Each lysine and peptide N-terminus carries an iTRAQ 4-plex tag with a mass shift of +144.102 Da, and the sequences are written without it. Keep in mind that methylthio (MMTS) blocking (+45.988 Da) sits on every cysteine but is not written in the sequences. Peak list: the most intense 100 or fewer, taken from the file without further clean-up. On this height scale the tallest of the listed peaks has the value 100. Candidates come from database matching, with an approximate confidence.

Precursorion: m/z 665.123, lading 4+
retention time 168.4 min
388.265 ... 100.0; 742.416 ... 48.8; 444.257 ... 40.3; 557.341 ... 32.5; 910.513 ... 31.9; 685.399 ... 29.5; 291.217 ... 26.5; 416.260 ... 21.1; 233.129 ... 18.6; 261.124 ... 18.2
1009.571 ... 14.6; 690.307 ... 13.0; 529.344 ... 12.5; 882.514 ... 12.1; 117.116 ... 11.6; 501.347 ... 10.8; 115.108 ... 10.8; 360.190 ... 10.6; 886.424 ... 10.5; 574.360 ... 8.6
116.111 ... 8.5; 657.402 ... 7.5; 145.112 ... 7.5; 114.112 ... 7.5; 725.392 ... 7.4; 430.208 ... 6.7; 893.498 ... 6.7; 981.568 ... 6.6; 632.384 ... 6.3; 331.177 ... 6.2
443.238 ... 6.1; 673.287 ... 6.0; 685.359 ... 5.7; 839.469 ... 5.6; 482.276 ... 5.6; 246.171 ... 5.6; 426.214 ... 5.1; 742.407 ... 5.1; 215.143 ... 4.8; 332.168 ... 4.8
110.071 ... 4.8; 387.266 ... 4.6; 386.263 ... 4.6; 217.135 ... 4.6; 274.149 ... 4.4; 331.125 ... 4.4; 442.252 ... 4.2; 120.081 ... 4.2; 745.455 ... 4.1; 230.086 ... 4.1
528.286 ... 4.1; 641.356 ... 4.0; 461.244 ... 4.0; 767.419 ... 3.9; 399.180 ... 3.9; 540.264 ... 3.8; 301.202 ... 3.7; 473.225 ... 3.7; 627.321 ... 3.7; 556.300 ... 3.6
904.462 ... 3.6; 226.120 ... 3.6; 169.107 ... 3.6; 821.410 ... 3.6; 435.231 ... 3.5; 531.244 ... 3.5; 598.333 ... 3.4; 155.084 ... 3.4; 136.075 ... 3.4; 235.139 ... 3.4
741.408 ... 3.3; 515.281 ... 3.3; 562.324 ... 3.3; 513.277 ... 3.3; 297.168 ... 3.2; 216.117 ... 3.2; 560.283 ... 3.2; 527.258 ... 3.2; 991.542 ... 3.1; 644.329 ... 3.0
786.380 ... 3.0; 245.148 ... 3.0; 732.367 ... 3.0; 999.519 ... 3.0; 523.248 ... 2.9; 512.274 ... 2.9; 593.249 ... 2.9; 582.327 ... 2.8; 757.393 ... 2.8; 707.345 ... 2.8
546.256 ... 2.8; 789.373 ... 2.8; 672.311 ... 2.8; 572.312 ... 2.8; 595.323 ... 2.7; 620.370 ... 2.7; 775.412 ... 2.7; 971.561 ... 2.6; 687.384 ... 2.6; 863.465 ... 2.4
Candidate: EGLLQGPAVPYVTNDLTIMIPK
Confidence: high
Also possible: none
Chemical formula: C116[13C]6H201N27[15N]2O34S
Share of listed intensity explained: 66%
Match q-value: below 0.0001
From protein: ABC transporter substrate-binding protein (DN052_12945, A0A2W1K1A2)
Residues: 161-182
Residues whose order the peaks leave open: P10-I18
Fragment matches: {"114.112": "reporter", "115.108": "reporter", "116.111": "reporter", "117.116": "reporter", "136.075": "Y immonium", "226.120": "internal-GPA", "233.129": "internal-PY-CO", "261.124": "internal-PY", "274.149": "b1", "291.217": "y1", "331.125": "internal-TND", "331.177": "b2", "360.190": "internal-VPY", "388.265": "y2", "416.260": "a3", "444.257": "b3", "501.347": "y3", "529.344": "a4", "557.341": "b4", "632.384": "y4", "657.402": "a5", "685.399": "b5", "690.307": "internal-PYVTND", "725.392": "b6-NH3", "742.416": "b6", "767.419": "y12-H2O 2+", "839.469": "b7", "882.514": "a8", "893.498": "b8-NH3", "910.513": "b8", "1009.571": "b9"}

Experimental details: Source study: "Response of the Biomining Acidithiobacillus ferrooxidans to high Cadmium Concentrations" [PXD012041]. Derived from Acidithiobacillus ferrooxidans ATCC 53993. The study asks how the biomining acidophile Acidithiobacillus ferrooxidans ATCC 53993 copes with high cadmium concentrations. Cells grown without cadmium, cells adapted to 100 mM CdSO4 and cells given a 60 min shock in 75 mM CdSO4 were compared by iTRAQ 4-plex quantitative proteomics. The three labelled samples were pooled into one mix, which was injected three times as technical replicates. Sample details: strain: ATCC 53993; material: cells; itraq mix: control (114), adapted to 100 mM CdSO4 (115), 60 min shock in 75 mM CdSO4 (116). Protease: trypsin. Acquired on TripleTOF 5600.